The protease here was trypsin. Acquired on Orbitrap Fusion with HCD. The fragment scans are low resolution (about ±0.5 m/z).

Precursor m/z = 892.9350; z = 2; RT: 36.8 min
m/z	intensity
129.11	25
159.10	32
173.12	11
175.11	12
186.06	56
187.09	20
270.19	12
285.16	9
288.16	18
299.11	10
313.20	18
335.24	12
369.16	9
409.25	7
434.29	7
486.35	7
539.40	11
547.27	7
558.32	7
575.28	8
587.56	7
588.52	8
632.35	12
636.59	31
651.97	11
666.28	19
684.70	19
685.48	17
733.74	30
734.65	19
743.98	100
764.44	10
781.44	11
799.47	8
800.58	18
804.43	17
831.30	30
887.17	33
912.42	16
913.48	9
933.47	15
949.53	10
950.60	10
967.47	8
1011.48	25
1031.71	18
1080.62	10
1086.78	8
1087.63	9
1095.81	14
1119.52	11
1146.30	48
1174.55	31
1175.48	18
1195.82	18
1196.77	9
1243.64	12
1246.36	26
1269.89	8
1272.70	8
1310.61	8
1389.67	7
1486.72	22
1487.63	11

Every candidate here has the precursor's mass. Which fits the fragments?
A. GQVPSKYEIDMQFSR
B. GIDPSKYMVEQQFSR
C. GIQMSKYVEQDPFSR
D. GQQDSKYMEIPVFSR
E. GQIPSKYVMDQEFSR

(E)
Compare the matched b and y ions: 5 for A, 2 for B, 5 for C, 5 for D and 16 for E.

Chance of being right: 99%
Matched peaks: 175.11 (y1) | 409.25 (y3) | 666.28 (y5) | 781.44 (y6) | 912.42 (y7) | 1011.48 (y8) | 1174.55 (y9) | 651.97 (y10²⁺) | 1389.67 (y11) | 1486.72 (y12) | 743.98 (y12²⁺) | 800.58 (y13²⁺) | 186.06 (b2) | 299.11 (b3) | 1119.52 (b10) | 913.48 (y7 13C) | 1175.48 (y9 13C) | 1487.63 (y12 13C)